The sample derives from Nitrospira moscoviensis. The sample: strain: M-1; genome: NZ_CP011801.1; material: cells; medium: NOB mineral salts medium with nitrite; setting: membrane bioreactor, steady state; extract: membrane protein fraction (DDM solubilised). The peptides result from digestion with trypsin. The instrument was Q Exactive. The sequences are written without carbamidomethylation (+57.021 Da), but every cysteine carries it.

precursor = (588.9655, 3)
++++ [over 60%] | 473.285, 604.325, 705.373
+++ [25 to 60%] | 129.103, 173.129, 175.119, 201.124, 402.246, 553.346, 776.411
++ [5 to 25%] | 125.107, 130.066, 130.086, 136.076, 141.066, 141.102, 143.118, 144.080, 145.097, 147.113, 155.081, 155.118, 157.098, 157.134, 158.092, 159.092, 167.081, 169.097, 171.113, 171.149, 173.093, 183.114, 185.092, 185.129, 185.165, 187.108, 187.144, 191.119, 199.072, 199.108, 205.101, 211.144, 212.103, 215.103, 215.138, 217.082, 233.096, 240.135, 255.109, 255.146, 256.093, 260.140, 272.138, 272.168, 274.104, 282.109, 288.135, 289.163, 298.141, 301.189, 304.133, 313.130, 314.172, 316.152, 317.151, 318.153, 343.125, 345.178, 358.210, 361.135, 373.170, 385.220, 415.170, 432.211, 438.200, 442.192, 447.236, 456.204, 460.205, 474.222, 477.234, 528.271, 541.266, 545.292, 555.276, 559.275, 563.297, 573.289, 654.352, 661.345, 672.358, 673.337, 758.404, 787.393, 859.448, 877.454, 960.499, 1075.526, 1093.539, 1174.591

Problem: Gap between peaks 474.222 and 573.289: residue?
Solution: It works out to 99.067, which fits valine (V) (residue mass 99.068).

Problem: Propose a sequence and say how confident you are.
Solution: LSGTDVVDTTATMALNR
Probability: 0.99
Other possibilities: nothing close

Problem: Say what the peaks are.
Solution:
145.097,TA-CO internal
155.081,TA-H2O internal
157.134,AL-CO internal
158.092,y1-NH3
173.093,TA internal
173.129,a2
175.119,y1
183.114,b2-H2O
185.129,AL internal
187.108,DV-CO internal
199.072,TD-H2O internal
201.124,b2
205.101,TM-CO internal
215.103,DV internal
217.082,TD internal
233.096,TM internal
240.135,b3-H2O
256.093,GTD-H2O internal
272.138,y2-NH3
274.104,GTD internal
289.163,y2
298.141,TDV-H2O internal
304.133,ATM internal
314.172,DVV internal
316.152,TDV internal
361.135,SGTD internal
373.170,GTDV internal
385.220,y3-NH3
402.246,y3
473.285,y4
474.222,b5
545.292,a6
555.276,b6-H2O
573.289,b6
604.325,y5
654.352,b7-H2O
672.358,b7
705.373,y6
758.404,y7-H2O
776.411,y7
787.393,b8
859.448,y8-H2O
877.454,y8
960.499,y9-H2O
1075.526,y10-H2O
1093.539,y10
1174.591,y11-H2O

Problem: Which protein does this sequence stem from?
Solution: Large ribosomal subunit protein bL35 (rpmI, A0A0K2G751), residues 43 to 59.

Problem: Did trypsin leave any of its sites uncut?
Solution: None present.

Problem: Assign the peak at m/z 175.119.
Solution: The peak at m/z 175.119 is y1: the last residue (R), charge 1+.